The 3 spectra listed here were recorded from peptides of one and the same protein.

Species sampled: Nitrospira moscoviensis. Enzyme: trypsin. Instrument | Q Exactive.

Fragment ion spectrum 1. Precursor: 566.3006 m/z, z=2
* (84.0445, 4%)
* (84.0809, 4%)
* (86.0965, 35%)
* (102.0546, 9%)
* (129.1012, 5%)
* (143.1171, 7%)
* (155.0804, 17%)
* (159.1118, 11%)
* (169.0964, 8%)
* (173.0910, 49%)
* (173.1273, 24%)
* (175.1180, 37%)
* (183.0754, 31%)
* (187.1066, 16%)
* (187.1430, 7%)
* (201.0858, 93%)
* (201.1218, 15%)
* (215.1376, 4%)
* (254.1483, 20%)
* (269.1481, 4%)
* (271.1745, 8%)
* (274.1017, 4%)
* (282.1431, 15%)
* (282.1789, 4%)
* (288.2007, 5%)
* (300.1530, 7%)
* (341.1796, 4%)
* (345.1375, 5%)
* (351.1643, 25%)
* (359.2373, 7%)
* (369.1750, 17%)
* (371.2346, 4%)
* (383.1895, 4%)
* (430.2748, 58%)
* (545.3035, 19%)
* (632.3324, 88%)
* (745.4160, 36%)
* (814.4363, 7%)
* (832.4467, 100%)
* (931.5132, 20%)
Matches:
- EAVSLSDAALR, 0.99
Assignments: Imm-E-H2O = 84.0445, Imm-L/I = 86.0965, a1 = 102.0546, int VS-CO = 159.1118, int VS-H2O = 169.0964, a2 = 173.0910, int SL-CO = 173.1273, y1 = 175.1180, b2-H2O = 183.0754, int VS = 187.1066, b2 = 201.0858, int SL = 201.1218, y2-NH3 = 271.1745, int SDA = 274.1017, b3-H2O = 282.1431, y2 = 288.2007, b3 = 300.1530, int SDAA = 345.1375, y3 = 359.2373, b4-H2O = 369.1750, y4 = 430.2748, y5 = 545.3035, y6 = 632.3324, y7 = 745.4160, y8-H2O = 814.4363, y8 = 832.4467, y9 = 931.5132

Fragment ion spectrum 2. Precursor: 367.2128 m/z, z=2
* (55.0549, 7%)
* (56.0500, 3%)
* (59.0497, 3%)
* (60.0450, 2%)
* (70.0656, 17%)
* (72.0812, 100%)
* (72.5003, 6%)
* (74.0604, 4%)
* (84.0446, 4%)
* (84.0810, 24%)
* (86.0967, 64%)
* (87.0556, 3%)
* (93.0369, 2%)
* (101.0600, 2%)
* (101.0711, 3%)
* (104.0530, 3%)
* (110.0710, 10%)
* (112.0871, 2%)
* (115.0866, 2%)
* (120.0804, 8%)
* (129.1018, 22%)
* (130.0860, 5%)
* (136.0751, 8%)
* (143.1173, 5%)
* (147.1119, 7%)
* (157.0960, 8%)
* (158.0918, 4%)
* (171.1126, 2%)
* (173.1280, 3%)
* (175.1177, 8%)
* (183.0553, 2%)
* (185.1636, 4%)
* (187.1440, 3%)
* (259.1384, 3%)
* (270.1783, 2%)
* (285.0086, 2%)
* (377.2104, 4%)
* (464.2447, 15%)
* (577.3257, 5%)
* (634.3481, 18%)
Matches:
- VGLSTTR, 0.99
Assignments: Imm-S = 60.0450, Imm-V = 72.0812, Imm-T = 74.0604, Imm-L/I = 86.0967, Imm-R-NH3 = 112.0871, a2 = 129.1018, int GL-CO = 143.1173, b2 = 157.0960, y1-NH3 = 158.0918, int GL = 171.1126, y1 = 175.1177, y2-NH3 = 259.1384, b3 = 270.1783, y3 = 377.2104, y4 = 464.2447, y5 = 577.3257, y6 = 634.3481

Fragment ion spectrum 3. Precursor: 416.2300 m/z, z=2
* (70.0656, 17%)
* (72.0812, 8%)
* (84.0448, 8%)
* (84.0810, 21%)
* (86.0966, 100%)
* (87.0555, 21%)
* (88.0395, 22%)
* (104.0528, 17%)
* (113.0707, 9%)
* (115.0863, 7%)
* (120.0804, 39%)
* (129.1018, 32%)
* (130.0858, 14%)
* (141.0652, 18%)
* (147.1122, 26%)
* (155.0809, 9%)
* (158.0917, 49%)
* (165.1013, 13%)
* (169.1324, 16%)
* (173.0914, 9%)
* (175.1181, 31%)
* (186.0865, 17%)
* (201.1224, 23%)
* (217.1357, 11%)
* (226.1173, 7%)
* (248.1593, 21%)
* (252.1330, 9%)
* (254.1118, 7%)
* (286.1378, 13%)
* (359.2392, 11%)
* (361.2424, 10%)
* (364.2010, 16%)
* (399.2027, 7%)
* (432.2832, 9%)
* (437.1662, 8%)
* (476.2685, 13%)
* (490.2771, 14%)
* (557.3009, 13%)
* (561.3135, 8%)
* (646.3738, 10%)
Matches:
- NAGIDITK, 0.99
Assignments: Imm-K-NH3 = 84.0810, Imm-L/I = 86.0966, a1 = 87.0555, Imm-D = 88.0395, y1-H2O = 129.1018, y1-NH3 = 130.0858, y1 = 147.1122, a2 = 158.0917, b2 = 186.0865, y2 = 248.1593, int GID = 286.1378, y3 = 361.2424, y4 = 476.2685, y6 = 646.3738

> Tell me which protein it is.
Putative Outer membrane efflux protein (NITMOv2_3577, A0A0K2GGL0).

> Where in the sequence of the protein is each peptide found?
EAVSLSDAALR (43-53), NAGIDITK (178-185), VGLSTTR (468-474).

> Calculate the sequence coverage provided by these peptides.
They cover 5% of the protein, 26 of its 520 residues.